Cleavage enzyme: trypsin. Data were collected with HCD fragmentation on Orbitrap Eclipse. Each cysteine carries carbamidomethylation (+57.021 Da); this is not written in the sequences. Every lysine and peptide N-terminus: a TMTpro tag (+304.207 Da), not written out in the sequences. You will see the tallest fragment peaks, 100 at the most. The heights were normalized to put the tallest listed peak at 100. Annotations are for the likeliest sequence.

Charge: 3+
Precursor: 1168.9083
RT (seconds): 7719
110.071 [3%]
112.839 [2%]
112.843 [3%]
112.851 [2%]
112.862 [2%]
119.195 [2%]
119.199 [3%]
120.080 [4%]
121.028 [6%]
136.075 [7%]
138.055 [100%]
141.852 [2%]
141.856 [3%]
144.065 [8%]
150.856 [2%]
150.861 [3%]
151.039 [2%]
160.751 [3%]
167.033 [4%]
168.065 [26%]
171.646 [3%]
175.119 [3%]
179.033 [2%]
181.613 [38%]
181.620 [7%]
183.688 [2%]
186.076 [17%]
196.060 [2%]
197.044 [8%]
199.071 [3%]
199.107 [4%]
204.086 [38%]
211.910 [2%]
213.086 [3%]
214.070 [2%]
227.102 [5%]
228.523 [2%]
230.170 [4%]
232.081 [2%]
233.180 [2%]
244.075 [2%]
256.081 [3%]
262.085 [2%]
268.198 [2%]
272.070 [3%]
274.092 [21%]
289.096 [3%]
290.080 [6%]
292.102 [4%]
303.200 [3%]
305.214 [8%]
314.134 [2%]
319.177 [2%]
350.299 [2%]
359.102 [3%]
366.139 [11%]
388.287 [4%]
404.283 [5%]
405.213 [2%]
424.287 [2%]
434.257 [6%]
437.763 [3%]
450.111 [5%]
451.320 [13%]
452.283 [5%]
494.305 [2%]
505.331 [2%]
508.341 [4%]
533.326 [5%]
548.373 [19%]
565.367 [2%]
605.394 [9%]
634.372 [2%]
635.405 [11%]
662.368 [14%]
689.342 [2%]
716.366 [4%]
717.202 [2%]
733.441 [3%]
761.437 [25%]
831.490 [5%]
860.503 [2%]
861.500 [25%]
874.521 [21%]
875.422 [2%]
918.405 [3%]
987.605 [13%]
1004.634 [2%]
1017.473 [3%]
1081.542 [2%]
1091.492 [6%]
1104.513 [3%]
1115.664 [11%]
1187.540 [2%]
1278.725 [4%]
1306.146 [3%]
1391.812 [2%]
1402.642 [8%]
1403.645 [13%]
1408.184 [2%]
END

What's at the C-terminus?
Lysine, K.

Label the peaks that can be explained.
y1 +K = 451.32, y2 +P = 548.37, y3 +S = 635.41, y5 +PE = 861.50, b1 +E = 434.26, b2 +V = 533.33, b3 +E = 662.37, b4 +V = 761.44, b5 +I = 874.52, b6 +L = 987.61, b7 +Q = 1115.66, b8 +Y = 1278.73, b9 +I = 1391.81, a2 = 505.33, a3 = 634.37, a4 = 733.44, internal-PES = 314.13, internal-LQY = 405.21, internal-CEC = 450.11, Imm-Y = 136.08, intact tag = 305.21

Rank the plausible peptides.
EVEVILQYICECECQSEGIPESPK
Confidence: 0.99

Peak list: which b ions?
b1, b2, b3, b4, b5, b6, b7, b8 and b9.

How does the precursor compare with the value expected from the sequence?
Compared with the calculated m/z (1168.9113), the error amounts to -2.5 ppm.

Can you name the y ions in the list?
y1, y2, y3 and y5.